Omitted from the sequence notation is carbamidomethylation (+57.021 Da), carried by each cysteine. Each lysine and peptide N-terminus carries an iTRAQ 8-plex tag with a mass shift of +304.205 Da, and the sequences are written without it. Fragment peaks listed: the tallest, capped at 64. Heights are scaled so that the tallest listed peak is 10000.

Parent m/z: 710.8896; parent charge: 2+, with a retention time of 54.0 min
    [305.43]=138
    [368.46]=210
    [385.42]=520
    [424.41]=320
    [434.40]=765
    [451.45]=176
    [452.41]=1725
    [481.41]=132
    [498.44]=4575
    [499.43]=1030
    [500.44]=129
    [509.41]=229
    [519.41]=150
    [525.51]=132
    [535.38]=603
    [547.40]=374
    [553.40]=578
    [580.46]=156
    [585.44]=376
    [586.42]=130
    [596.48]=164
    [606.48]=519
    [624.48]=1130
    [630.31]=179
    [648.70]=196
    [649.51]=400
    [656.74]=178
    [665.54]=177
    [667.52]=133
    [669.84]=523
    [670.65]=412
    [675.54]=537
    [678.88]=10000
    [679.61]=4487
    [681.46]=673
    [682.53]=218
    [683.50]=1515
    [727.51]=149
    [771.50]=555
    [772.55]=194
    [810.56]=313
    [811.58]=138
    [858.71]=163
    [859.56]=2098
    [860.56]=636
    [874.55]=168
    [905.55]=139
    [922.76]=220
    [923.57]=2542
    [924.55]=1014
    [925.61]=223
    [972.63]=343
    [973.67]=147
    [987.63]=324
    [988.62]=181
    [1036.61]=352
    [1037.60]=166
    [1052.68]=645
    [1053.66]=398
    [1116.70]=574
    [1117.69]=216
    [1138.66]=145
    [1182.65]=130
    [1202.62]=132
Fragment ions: y3-NH3 (368.46); y3 (385.42); b1 (434.40); y4 (498.44); y4 isotope (499.43); b2 (547.40); b5 (923.57); b5 isotope (924.55); y8 (987.63); y8 isotope (988.62); b6 (1036.61); b6 isotope (1037.60); b7-NH3 (1116.70); b7-NH3 isotope (1117.69)
Call: EIM[Oxidation]NDIPIR - 95%
Elemental formula: C54[13C]7H105N16[15N]O19S | Precursor error: -3.7 ppm | Bonds covered: 4 of 8 | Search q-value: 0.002 | Source protein: mRNA (2'-O-methyladenosine-N(6)-)-methyltransferase (Pcif1, A6JXC6) | Protein positions: 265-273 | Observed mass: 1419.765 Da | Order not shown by the fragments: M3-D5, P7-R9

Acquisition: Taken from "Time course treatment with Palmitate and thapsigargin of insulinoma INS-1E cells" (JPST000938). Origin (species): Rattus rattus. Sample details: material: INS-1E insulinoma cells; strain: INS-1E. Digestion of the proteins employed trypsin. Fragmentation by CID; spectra measured on LTQ Orbitrap Velos. The fragment scans are low resolution (about ±0.5 m/z).